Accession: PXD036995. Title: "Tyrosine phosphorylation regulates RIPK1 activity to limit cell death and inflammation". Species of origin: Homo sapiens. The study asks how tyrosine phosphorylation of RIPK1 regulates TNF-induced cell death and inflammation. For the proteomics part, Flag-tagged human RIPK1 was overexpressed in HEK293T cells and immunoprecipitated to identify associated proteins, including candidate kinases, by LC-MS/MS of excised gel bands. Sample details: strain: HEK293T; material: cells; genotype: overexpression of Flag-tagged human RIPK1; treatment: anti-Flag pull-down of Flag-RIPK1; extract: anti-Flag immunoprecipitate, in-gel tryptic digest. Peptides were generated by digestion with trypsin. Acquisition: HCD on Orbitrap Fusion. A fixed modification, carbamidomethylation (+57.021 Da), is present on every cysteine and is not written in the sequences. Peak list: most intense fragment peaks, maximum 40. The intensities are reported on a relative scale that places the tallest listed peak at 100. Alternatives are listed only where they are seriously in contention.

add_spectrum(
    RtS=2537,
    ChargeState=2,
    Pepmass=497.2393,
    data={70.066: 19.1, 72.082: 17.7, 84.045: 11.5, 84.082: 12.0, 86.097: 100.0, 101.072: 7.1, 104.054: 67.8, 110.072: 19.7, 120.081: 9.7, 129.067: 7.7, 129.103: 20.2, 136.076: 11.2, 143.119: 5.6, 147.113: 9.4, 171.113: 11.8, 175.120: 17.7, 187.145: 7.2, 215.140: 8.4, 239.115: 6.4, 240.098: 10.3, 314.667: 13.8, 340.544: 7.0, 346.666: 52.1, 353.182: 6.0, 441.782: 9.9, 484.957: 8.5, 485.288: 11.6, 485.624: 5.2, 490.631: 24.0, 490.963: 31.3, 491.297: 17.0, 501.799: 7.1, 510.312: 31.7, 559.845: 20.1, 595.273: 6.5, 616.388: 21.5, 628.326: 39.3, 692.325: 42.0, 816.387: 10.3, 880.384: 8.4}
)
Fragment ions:
- imm P, 70.066
- imm L/I, 86.097
- imm M, 104.054
- a2, 143.119
- b2, 171.113
- y1, 175.120
- y5-CH4SO^2+, 314.667
- y5^2+, 346.666
- y4, 595.273
- y5-CH4SO, 628.326
- y5, 692.325
- y7-CH4SO, 816.387
- y7, 880.384
Proposed sequence: LGMPM[+15.9949]CLR
Reliability: confident
Next best: none found
Chemical formula: C40H72N12O11S3
Monoisotopic mass: 992.4606 Da
Matched intensity: 52%
Taxon: Homo sapiens
Observed mass: 992.464 Da
Order taken from the database: M5-L7